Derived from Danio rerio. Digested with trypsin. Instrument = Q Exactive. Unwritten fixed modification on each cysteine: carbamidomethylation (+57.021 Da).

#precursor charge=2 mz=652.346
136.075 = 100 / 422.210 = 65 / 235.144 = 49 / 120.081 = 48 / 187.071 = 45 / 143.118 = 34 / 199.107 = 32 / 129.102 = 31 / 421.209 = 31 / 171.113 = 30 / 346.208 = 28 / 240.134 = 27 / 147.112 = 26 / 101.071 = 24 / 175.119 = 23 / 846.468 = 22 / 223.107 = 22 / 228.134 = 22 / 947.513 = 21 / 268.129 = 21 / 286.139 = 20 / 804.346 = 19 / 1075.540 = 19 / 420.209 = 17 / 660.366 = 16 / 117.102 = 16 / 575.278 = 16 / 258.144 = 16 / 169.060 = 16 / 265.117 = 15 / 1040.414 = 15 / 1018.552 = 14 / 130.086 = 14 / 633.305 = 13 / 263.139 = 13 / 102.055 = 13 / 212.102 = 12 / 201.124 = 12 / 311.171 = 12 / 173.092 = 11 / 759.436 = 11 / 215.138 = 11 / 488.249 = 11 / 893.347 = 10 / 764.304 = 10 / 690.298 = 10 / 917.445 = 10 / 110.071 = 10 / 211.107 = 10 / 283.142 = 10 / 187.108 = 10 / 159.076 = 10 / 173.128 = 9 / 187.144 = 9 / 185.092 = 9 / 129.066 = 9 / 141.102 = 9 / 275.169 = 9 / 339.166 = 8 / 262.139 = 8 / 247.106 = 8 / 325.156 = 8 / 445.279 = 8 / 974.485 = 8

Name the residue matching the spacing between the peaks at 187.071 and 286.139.
A residue mass of 99.068, that of valine (V), matches the observed gap of 99.068.

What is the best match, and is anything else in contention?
{"EGVATSVNTVAQK": "99%"}

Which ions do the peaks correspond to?
101.071 → immonium Q
102.055 → a1
129.102 → y1-18
130.086 → y1-17
147.112 → y1
159.076 → a2
169.060 → b2-18
187.071 → b2
228.134 → internal GVA
258.144 → a3
268.129 → b3-18
275.169 → y2
286.139 → b3
339.166 → b4-18
346.208 → y3
445.279 → y4
660.366 → y6
759.436 → y7
846.468 → y8
947.513 → y9
1018.552 → y10

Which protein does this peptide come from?
Gamma1b-synuclein (sncga, Q568R9), residues 46 to 58.

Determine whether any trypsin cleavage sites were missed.
Missed sites: 0.

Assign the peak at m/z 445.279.
The m/z 445.279 peak is y4, meaning the last 4 residues (VAQK), charge 1+.